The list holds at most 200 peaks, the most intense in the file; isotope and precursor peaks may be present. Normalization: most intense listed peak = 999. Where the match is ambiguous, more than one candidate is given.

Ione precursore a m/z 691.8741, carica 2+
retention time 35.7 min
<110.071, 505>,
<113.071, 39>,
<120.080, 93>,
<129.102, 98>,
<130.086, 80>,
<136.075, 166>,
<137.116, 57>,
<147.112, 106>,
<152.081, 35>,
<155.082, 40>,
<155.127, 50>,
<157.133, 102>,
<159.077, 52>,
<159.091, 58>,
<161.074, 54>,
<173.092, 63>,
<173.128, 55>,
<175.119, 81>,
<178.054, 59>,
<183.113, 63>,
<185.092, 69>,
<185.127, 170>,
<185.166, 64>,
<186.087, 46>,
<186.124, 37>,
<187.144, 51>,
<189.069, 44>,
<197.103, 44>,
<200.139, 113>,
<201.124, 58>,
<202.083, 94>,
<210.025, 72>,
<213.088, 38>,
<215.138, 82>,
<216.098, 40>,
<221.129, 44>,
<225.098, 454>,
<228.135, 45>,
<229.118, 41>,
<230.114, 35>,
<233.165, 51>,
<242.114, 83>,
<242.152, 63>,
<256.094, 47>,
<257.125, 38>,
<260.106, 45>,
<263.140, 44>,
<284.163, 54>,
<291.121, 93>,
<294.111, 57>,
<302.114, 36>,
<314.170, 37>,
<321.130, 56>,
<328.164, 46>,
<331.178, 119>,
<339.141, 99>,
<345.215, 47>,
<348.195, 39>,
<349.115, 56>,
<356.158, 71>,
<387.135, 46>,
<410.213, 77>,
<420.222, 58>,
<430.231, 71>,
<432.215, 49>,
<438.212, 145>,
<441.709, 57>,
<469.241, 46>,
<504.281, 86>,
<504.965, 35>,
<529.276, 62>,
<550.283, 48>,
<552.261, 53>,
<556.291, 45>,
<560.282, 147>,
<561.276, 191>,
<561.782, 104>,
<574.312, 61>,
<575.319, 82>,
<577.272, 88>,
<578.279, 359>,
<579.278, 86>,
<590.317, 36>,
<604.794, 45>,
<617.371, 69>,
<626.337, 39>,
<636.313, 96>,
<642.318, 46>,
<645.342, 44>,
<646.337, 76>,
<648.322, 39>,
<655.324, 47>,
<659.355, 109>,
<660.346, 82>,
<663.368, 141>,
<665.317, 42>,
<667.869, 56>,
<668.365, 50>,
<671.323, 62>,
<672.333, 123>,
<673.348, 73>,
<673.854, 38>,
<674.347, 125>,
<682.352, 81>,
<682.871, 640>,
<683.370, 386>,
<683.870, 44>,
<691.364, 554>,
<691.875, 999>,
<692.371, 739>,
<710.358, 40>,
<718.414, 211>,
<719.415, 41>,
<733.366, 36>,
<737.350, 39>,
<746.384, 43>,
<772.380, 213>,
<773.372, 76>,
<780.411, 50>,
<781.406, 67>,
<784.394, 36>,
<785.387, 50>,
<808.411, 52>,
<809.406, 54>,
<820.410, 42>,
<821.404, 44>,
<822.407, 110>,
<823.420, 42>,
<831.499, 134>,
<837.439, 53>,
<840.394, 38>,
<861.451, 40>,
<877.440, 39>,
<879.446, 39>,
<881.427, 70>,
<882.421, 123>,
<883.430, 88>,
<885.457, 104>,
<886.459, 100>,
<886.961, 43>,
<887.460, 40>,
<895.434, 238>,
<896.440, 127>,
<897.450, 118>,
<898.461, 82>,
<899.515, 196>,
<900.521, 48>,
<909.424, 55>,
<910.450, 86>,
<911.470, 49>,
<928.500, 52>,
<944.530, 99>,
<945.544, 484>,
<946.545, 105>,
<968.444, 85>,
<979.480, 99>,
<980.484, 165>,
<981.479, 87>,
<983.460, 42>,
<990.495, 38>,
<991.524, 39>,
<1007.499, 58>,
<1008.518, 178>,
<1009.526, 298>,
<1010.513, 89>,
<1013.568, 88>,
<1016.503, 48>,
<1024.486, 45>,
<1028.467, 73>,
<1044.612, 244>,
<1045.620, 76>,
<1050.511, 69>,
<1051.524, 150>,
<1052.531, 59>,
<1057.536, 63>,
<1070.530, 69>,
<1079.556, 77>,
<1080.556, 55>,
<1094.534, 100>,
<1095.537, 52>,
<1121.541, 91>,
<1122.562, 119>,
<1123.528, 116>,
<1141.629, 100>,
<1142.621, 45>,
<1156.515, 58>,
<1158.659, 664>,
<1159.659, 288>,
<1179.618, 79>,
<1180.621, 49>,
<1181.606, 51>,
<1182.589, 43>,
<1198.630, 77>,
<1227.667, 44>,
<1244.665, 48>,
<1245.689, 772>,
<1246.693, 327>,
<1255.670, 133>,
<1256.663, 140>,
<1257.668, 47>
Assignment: HSNVNLTIFTAR(+10) - confident
Modifications: a heavy SILAC label on R12
Molecular formula: C54[13C]6H97N15[15N]4O18
Monoisotopic mass: 1381.7342 Da
Error: -0.4 ppm
Explained intensity: 44%
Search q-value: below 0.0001
Precursor neutral mass: 1381.734 Da
Residues whose order the peaks leave open: F9-A11
Assigned peaks: 110.071 [imm. H], 120.080 [imm. F], 155.082 [internal TA-H2O], 173.092 [internal TA], 185.127 [y1], 187.144 [internal LT-CO], 197.103 [a2], 200.139 [internal NL-CO], 202.083 [internal SN], 215.138 [internal LT], 225.098 [b2], 228.135 [internal NL], 321.130 [b3-H2O], 328.164 [internal NVN], 339.141 [b3], 410.213 [a4], 438.212 [b4], 504.281 [y4], 552.261 [b5], 617.371 [y5], 648.322 [b6-NH3], 682.871 [parent-H2O++], 683.370 [parent-H2O++ isotope], 683.870 [parent-H2O++ 2nd isotope], 691.875 [parent++], 692.371 [parent++ isotope], 718.414 [y6], 719.415 [y6 isotope], 831.499 [y7], 861.451 [b8-H2O], 945.544 [y8], 946.545 [y8 isotope], 1008.518 [b9-H2O], 1009.526 [b9-NH3], 1044.612 [y9], 1045.620 [y9 isotope], 1141.629 [y10-NH3], 1158.659 [y10], 1159.659 [y10 isotope], 1181.606 [b11-NH3], 1198.630 [b11], 1227.667 [y11-H2O], 1245.689 [y11], 1246.693 [y11 isotope]

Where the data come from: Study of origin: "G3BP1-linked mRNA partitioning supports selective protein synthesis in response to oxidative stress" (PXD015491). The sample was taken from Homo sapiens. Experimental condition: strain: PC-3; material: cells; extract: streptavidin pull-down of APEX-biotinylated proteins; silac mix: light empty-vector APEX control and heavy APEX-G3BP1. Enzymatic digestion was performed using trypsin. The instrument in this experiment was Orbitrap Fusion Lumos; ions were fragmented by HCD.